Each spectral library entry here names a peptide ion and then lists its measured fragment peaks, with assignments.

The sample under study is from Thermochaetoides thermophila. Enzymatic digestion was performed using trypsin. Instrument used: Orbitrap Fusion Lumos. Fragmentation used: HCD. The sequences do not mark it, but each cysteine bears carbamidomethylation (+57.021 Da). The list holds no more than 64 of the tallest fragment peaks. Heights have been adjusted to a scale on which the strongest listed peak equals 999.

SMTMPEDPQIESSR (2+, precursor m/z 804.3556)
ion 1157.542: 999 y10
ion 816.421: 756 y7
ion 320.128: 367 b3
ion 302.117: 316 b3-H2O
ion 579.276: 276 y10++
ion 219.080: 173 b2
ion 931.447: 125 y8
ion 342.129: 119 PED internal
ion 191.085: 101 a2
ion 1060.489: 73 y9
ion 1288.581: 62 y11
ion 1389.629: 57 y12
ion 478.226: 54 y4
ion 433.157: 53 b4-H2O
ion 357.159: 52
ion 349.183: 48 y3
ion 644.796: 47 y11++
ion 227.103: 43 PE internal
ion 205.101: 39 MT-CO internal
ion 199.108: 25 PE-CO internal
ion 274.122: 23
ion 591.310: 22 y5
ion 276.101: 22
ion 233.095: 22 MT internal
ion 408.715: 20 y7++
ion 1140.517: 18 y10-NH3
ion 375.170: 18
ion 799.395: 17 y7-NH3
ion 275.106: 16
ion 473.170: 15 MPED internal
ion 215.085: 15 MT-H2O internal
ion 405.163: 14
ion 226.119: 14 PQ internal
ion 1139.534: 13 y10-H2O
ion 292.132: 13 a3
ion 358.143: 13 MPE internal
ion 567.241: 12 PEDPQ internal
ion 719.368: 12 y6
ion 798.407: 11 y7-H2O
ion 451.168: 10 b4
Reliability: firm

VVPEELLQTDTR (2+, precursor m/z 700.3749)
ion 601.306: 999 y10++
ion 1201.604: 934 y10
ion 975.509: 698 y8
ion 276.166: 583 y2
ion 733.383: 496 y6
ion 227.102: 431 PE internal
ion 1104.551: 427 y9
ion 356.145: 392 PEE internal
ion 620.299: 391 y5
ion 846.468: 350 y7
ion 199.107: 313 PE-CO internal
ion 469.229: 236 PEEL internal
ion 862.478: 216
ion 1122.595: 191
ion 926.451: 150
ion 492.240: 137 y4
ion 667.842: 122
ion 199.144: 108 b2
ion 1251.636: 106
ion 582.314: 104 PEELL internal
ion 1103.519: 98
ion 710.370: 80 PEELLQ internal
ion 592.301: 76 y10-H2O++
ion 441.234: 75
ion 431.744: 70
ion 1012.697: 68
ion 554.320: 66
ion 909.439: 60
ion 1012.475: 60
ion 677.701: 59
ion 995.508: 59
ion 314.970: 55
ion 428.694: 52
ion 1105.534: 52
ion 603.269: 50 y5-NH3
ion 335.215: 47
ion 202.081: 45
ion 285.901: 43
ion 198.666: 42
ion 180.085: 41
Reliability: firm

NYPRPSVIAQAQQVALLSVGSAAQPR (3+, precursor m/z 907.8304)
ion 872.458: 999 y9
ion 686.358: 934 y7
ion 1169.661: 618 y12
ion 985.542: 588 y10
ion 785.426: 373 y8
ion 1098.623: 359 y11
ion 272.172: 340 y2
ion 727.381: 321 b13++
ion 1126.600: 279 b10
ion 776.915: 277 b14++
ion 629.336: 272 y6
ion 1197.636: 256 b11
ion 998.541: 233 b9
ion 812.434: 226 b15++
ion 927.504: 221 b8
ion 1325.695: 218 b12
ion 1268.730: 187 y13
ion 250.119: 156 a2
ion 471.267: 147 y4
ion 200.103: 140 AQ internal
ion 542.305: 123 y5
ion 400.230: 122 y3
ion 599.322: 119 b11++
ion 328.162: 110 QAQ internal
ion 814.421: 106 b7
ion 868.976: 95 b16++
ion 563.804: 93 b10++
ion 849.494: 92
ion 803.921: 89 b15-NH3++
ion 1396.786: 87 y14
ion 257.124: 85 QQ internal
ion 768.404: 79 y8-NH3
ion 255.145: 79 y2-NH3
ion 278.114: 76 b2
ion 663.352: 72 b12++
ion 718.869: 71 b13-NH3++
ion 1453.753: 70 b13
ion 1524.835: 64 y15
ion 1552.822: 57 b14
ion 1297.700: 55 a12
ion 1176.647: 54
ion 1048.589: 54
ion 588.828: 53
ion 671.865: 53
ion 531.268: 49 b4
ion 499.774: 49 b9++
ion 299.172: 49 QVA internal
ion 1623.859: 47 b15
ion 311.135: 47
ion 899.508: 45 a8
ion 228.134: 42 QV internal
ion 240.098: 41
ion 650.398: 40 PRPSVI internal
ion 762.913: 39
ion 638.362: 38
ion 427.230: 38 AQQV internal
ion 970.547: 38 a9
ion 721.435: 37
ion 854.448: 37 y9-H2O
ion 527.257: 36
ion 860.462: 36 b16-NH3++
ion 410.204: 34
ion 254.161: 34 y2-H2O
ion 798.436: 32
Reliability: firm